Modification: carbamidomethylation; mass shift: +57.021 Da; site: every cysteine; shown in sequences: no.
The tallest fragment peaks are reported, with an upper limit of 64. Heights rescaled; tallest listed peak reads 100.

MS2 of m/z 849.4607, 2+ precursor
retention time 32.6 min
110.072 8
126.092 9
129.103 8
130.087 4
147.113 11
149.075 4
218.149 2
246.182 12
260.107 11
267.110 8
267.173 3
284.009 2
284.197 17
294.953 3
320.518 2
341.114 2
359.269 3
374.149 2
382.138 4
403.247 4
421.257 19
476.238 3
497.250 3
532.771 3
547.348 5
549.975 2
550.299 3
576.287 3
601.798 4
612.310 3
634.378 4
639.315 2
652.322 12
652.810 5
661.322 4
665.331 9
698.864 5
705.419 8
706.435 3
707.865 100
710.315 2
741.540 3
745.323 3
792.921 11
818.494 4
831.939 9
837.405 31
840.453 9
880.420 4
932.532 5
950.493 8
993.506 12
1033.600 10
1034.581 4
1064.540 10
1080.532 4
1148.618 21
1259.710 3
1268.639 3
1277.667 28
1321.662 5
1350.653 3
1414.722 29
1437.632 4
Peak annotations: 147.113: y1 +K; 246.182: y2 +V; 359.269: y3 +I; 547.348: y5 +ST; 634.378: y6 +S; 705.419: y7 +A; 818.494: y8 +L; 932.532: y9 +N; 1033.600: y10 +T; 1148.618: y11 +D; 1277.667: y12 +E; 1414.722: y13 +H; 707.865: y13^2; 284.197: b2 +[+42.0106]-LK; 421.257: b3 +H; 550.299: b4 +E; 665.331: b5 +D; 880.420: b7 +TN; 993.506: b8 +L; 497.250: b8^2; 1064.540: b9 +A; 532.771: b9^2; 576.287: b10^2 +S; 129.103: y1-H2O; 130.087: y1-NH3; 698.864: y13-H2O^2; 267.173: b2-NH3; 403.247: b3-H2O; 661.322: b12-H2O^2; 840.453: precursor-H2O^2; 267.110: internal HE; 382.138: internal HED; 110.072: H immonium
Likeliest peptide: [+42.0106]-LKHEDTNLASSTIVK
Certainty: 95%
Mods: acetylation on the N-terminus
Calculated mass: 1696.8996 Da
Intensity explained: 69%
Bonds covered: 12 of 14
Protein match: Beta-arrestin-2 (ARRB2, P32121)
Position in protein: 294-308
Taxon: Homo sapiens

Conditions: Sample organism: Homo sapiens. The protein sample was treated with trypsin for digestion. The experiment used HCD for fragmentation.